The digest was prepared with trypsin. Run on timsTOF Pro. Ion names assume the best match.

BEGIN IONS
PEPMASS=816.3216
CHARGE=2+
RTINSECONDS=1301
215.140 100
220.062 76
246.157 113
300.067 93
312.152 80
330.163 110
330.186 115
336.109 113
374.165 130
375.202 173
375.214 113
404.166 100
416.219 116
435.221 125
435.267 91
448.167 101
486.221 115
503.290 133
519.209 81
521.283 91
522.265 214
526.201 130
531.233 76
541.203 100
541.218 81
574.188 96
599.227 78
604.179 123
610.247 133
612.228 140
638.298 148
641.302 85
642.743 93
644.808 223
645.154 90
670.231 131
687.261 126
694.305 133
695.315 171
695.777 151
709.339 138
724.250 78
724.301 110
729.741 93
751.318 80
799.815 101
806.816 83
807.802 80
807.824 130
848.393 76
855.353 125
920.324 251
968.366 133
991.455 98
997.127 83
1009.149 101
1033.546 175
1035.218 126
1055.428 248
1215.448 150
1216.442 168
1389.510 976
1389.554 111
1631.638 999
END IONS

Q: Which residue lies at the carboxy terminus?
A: Arginine (R).

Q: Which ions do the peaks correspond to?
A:
246.157: y2 +AR
375.202: y3 +Q(deam)
522.265: y4 +F
694.305: y6 +GD
1055.428: y9 +SNC(cam)
1215.448: y10 +C(cam)
1389.510: y12 +SS
330.163: b3 +EIS
519.209: y9-H2O(2+)
599.227: y10-H2O(2+)
642.743: y11-H2O(2+)
312.152: b3-H2O
920.324: b8-H2O
215.140: a2
807.802: parent-NH3(2+)
1631.638: parent
1216.442: y10 M+1

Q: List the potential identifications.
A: EISSC(cam)SNC(cam)GDFQ(deam)AR
Match probability: 95%

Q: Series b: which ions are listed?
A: b3.

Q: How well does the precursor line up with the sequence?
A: Error -4.0 ppm vs. calculated m/z 816.3249.

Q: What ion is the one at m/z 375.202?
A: What appears at m/z 375.202 is y3, namely the last 3 residues (QAR), charge 1+.